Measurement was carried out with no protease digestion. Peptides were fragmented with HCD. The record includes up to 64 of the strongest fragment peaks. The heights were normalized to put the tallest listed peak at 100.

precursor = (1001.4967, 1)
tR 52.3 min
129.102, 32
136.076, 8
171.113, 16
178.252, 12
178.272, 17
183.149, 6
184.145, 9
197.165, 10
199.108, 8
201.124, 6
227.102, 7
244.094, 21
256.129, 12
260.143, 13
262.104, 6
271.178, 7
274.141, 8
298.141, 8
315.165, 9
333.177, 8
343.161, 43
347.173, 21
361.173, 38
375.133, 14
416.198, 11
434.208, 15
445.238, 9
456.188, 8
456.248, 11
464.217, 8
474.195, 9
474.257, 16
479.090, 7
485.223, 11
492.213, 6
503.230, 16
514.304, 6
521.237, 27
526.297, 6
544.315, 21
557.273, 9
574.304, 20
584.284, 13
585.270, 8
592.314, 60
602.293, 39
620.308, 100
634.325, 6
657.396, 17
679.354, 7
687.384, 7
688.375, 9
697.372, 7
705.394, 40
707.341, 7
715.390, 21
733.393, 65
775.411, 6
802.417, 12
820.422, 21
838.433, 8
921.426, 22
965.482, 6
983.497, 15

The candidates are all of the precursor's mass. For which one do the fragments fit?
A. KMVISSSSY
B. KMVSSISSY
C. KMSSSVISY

(C)

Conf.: 0.99
Fragment matches:
136.076	imm. Y
244.094	SSS-18 internal
256.129	SSV-18 internal
260.143	b2
262.104	SSS internal
274.141	SSV internal
347.173	b3
361.173	SSSV internal
416.198	b4-18
434.208	b4
503.230	b5-18
521.237	b5
592.314	a6
602.293	b6-18
620.308	b6
705.394	a7
715.390	b7-18
733.393	b7
802.417	b8-18
820.422	b8
983.497	precursor-18